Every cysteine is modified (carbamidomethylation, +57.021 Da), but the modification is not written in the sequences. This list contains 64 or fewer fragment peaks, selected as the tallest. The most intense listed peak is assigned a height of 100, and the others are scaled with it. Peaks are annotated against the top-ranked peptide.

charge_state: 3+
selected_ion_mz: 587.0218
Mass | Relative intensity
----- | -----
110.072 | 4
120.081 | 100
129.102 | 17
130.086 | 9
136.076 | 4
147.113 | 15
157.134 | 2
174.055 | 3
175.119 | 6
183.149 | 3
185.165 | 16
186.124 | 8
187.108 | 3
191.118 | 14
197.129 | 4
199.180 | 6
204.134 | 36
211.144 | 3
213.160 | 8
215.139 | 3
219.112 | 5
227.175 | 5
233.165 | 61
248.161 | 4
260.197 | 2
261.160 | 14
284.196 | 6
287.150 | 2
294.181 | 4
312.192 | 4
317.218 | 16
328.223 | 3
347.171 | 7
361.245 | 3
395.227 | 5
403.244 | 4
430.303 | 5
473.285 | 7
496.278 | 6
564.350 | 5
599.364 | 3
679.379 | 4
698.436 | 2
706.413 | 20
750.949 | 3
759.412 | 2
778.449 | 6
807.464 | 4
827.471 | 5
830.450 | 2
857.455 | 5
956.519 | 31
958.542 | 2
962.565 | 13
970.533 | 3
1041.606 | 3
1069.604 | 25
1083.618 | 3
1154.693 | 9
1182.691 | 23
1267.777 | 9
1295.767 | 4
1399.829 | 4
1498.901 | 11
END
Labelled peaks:
147.113 → y1 +K
204.134 → y2 +G
317.218 → y3 +I
430.303 → y4 +L
1399.829 → y12
1498.901 → y13 +V
261.160 → b2 +FI
129.102 → y1-H2O
130.086 → y1-NH3
186.124 → y2-H2O
187.108 → y2-NH3
233.165 → a2
185.165 → internal-IV-CO
197.129 → internal-PV
199.180 → internal-IL-CO
213.160 → internal-IV
227.175 → internal-IL
284.196 → internal-LIG
403.244 → internal-VFR
120.081 → imm(F)
Candidates, best first:
  FIVFRPVVEEILIGK | highly likely
Modifications: none
Calculated monoisotopic mass: 1758.0444 Da
Mass error: -0.5 ppm
Backbone bonds with an ion: 6 of 14
Protein's organism: Spodoptera frugiperda
Order taken from the database: F1-I2, F4-I11

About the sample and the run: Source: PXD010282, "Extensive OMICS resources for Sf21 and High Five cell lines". Species listed for the study: Spodoptera frugiperda and Trichoplusia ni. Experimental condition: strain: Sf21; material: cells; extract: tryptic peptides, high pH reversed-phase prefractionated; method: MaxQuant Andromeda peak list, HCD FTMS. Peptides were produced with trypsin as the protease. These are deconvoluted peaks, so an ion of higher charge, the precursor included, can appear at its 1+ m/z.